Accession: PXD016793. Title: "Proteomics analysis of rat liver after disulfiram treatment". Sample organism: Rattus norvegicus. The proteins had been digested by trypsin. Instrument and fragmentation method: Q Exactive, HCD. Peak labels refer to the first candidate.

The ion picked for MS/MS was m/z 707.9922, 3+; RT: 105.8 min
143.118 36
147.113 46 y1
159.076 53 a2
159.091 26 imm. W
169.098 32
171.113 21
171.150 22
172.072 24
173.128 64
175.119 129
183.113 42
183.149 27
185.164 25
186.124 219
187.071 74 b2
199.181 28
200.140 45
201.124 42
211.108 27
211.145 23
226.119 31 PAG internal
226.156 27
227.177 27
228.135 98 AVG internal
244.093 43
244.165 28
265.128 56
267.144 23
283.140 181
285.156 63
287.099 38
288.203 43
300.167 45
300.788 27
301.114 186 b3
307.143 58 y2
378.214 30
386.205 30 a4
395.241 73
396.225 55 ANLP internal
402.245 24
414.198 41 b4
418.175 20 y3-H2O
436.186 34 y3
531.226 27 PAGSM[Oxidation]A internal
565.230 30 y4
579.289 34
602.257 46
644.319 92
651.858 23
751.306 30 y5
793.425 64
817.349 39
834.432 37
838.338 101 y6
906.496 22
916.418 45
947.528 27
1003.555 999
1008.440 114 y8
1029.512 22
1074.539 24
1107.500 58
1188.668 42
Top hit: DANLPAGSM[Oxidation]AAVGLSWEEC[Carbamidomethyl]K
How sure: 0.99
Mods: oxidation on M9 and carbamidomethylation on C19; Chemical formula: C89H140N24O32S2; Mass error: +1.9 ppm; Explained intensity: 25%; Bonds covered: 10 of 19; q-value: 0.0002; Source protein: Fatty acid synthase (Fasn, P12785); Position in protein: 612-631